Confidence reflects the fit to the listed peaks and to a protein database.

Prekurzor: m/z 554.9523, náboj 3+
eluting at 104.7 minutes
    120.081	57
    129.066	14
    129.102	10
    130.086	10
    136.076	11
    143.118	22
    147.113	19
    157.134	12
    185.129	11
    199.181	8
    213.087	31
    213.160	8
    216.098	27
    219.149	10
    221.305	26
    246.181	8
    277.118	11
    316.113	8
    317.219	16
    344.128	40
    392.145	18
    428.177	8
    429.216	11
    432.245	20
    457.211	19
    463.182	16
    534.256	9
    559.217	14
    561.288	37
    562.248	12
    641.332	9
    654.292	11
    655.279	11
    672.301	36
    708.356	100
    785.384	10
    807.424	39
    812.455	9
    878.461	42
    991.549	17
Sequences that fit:
* TNPDMLLAVFEDAVK: 99%
Theoretical neutral mass: 1661.8335 Da
Error: +1.0 ppm
Matched intensity: 83%
Protein: Zinc finger C3H1 domain-containing protein (ZFC3H1, O60293)
Residues: 1571-1585
Precursor neutral mass: 1661.835 Da
Residues whose order the peaks leave open: T1-N2, P3-D4
Peak labels:
147.113 → y1
246.181 → y2
317.219 → y3
432.245 → y4
561.288 → y5
708.356 → y6
807.424 → y7
878.461 → y8
991.549 → y9
216.098 → b2
428.177 → b4
559.217 → b5
672.301 → b6
785.384 → b7
129.102 → y1-H2O
130.086 → y1-NH3
654.292 → b6-H2O
655.279 → b6-NH3
157.134 → internal LA-CO
185.129 → internal LA
213.087 → internal PD
277.118 → internal FE
316.113 → internal EDA
344.128 → internal PDM
392.145 → internal FED
457.211 → internal PDML
463.182 → internal FEDA
641.332 → internal PDMLLA
120.081 → immonium F

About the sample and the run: Material from Homo sapiens was analysed. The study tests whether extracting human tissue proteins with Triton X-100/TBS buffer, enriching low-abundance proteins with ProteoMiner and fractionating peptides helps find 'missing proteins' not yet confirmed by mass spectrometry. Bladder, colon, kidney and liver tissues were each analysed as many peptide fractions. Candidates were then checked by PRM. Experimental condition: material: kidney tissue; method: LC-MS/MS, Q Exactive HF. Protein cleavage by trypsin. The peptide ions were fragmented by HCD.